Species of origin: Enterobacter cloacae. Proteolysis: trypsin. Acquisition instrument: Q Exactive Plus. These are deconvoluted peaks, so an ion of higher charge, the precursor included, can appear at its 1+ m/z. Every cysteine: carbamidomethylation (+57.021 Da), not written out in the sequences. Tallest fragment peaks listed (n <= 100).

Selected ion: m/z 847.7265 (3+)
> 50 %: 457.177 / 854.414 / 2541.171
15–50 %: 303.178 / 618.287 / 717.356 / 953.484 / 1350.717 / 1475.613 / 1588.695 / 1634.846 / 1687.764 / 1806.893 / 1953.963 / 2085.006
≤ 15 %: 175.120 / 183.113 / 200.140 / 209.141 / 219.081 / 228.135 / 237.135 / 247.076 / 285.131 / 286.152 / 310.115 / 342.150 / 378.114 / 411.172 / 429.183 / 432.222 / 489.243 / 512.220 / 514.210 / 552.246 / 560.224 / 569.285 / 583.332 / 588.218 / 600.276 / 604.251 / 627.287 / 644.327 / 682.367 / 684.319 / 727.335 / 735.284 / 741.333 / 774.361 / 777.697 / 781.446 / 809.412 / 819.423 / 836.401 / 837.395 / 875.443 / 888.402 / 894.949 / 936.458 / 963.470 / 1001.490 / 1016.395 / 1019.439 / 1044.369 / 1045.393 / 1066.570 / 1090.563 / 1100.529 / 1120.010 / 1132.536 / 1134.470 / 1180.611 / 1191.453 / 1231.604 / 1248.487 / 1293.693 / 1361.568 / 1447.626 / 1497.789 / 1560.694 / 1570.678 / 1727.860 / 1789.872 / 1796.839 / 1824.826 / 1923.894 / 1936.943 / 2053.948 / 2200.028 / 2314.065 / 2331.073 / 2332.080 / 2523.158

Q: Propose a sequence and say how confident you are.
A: [Gln->pyro-Glu]-QVMDMFGDHFGLNIVHVEGEQR
Estimated confidence: 99%

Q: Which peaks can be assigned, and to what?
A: y(1) 175.12, y(2) 303.18, y(3) 432.22, y(4) 489.24, y(5) 618.29, y(6) 717.36, y(7) 854.41, y(8) 953.48, y(9) 1066.57, y(10) 1180.61, y(11) 1293.69, y(12) 1350.72, y(13) 1497.79, y(14) 1634.85, y(15)++ 875.44, y(16) 1806.89, y(17) 1953.96, y(18) 2085.01, y(19) 2200.03, y(19)++ 1100.53, y(20) 2331.07, y(20)+++ 777.70, b(3) 342.15, b(4) 457.18, b(5) 588.22, b(6) 735.28, b(11) 1248.49, b(12) 1361.57, b(13) 1475.61, b(14) 1588.70, b(15) 1687.76, b(16) 1824.83, b(17) 1923.89, b(20)++ 1120.01, y(2)-NH3 286.15, y(5)-H2O 600.28, y(7)-H2O 836.40, y(7)-NH3 837.40, y(8)-NH3 936.46, y(14)-NH3++ 809.41, y(16)-NH3 1789.87, y(16)-H2O++ 894.95, y(17)-NH3 1936.94, y(20)-NH3 2314.07, b(14)-H2O 1570.68, a(2) 183.11, a(4) 429.18, a(5) 560.22, a(13) 1447.63, a(14) 1560.69, a(16) 1796.84, precursor 2541.17, int LN-CO 200.14, int VH-CO 209.14, int MD-CO 219.08, int LN 228.14, int VH 237.14, int MD 247.08, int GDH 310.12, int MDM 378.11